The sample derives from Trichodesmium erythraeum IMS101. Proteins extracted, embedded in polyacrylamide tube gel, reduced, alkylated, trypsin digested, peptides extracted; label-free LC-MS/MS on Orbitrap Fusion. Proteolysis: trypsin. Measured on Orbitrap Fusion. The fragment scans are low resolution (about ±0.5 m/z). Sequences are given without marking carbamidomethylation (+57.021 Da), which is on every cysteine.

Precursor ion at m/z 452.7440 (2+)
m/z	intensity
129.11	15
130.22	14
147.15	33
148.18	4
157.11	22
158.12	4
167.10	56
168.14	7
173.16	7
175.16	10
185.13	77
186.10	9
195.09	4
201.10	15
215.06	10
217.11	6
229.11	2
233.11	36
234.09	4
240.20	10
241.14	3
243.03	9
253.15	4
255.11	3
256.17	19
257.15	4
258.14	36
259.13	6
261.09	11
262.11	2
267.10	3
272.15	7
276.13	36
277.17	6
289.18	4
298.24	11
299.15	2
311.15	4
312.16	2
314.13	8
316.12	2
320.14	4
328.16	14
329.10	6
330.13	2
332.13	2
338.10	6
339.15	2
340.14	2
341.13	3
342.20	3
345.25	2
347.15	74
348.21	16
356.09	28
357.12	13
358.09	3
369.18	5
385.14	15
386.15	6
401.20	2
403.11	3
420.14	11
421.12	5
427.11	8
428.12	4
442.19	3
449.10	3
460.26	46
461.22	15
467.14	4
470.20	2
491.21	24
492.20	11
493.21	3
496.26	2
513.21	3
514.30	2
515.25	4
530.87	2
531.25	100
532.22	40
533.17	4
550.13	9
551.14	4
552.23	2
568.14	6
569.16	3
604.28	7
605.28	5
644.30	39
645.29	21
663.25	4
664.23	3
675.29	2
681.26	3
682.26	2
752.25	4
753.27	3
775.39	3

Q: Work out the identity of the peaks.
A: {"y1+ +K": 147.15, "y2+ +E": 276.13, "y3+ +A": 347.15, "y4+ +L": 460.26, "y5+ +A": 531.25, "y6+ +I": 644.30, "y7+ +M": 775.39, "b2+ +EM": 261.09, "y1-H2O+": 129.11, "y2-H2O+": 258.14, "b2-H2O+": 243.03, "b3-H2O+": 356.09, "b4-H2O+": 427.11, "a2+": 233.11, "y4+ M+1": 461.22, "y5+ M+1": 532.22, "y6+ M+1": 645.29}

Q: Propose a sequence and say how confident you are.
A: EMIALAEK
P(correct): 0.99

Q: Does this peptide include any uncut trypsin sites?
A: Zero.

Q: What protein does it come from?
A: SnoaL-like domain-containing protein (Tery_5020, Q10UZ2), residues 27 to 34.

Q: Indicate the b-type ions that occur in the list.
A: b2.

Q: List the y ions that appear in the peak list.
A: y1, y2, y3, y4, y5, y6 and y7.